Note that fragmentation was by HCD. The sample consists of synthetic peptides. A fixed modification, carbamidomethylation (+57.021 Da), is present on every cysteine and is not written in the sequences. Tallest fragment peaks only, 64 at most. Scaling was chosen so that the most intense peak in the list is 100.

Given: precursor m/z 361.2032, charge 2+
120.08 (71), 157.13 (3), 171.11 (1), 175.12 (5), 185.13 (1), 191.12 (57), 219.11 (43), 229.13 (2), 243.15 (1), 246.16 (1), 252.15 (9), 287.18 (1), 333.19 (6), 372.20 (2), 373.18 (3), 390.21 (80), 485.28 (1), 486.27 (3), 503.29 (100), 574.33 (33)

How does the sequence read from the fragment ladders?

The precursor, m/z 361.2032 with charge state 2+, has neutral mass 720.392 Da.

The y ladder begins at 19.018 (water plus a proton) and is read from the C-terminus:
y1 175.12: +156.10 = R
y2 246.16: +71.04 = A
y3 333.19: +87.03 = S
y4 390.21: +57.02 = G
y5 503.29: +113.08 = L/I
y6 574.33: +71.04 = A
Gap from the last y ion to MH+: 147.07 = F

The match is FAIGSAR (calculated mass 720.392 Da). The masses do not tell L from I, so that choice is not read from the ladders.

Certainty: 99%
Explained peaks: {"y1+": 175.12, "y2+": 246.16, "y3+": 333.19, "y4+": 390.21, "y5+": 503.29, "y5++": 252.15, "y6+": 574.33, "b2+": 219.11, "y2-NH3+": 229.13, "y4-H2O+": 372.20, "y4-NH3+": 373.18, "y5-H2O+": 485.28, "y5-NH3+": 486.27, "y5-H2O++": 243.15, "a2+": 191.12, "internal AI-CO": 157.13, "internal IG": 171.11, "internal AI": 185.13, "immonium F": 120.08}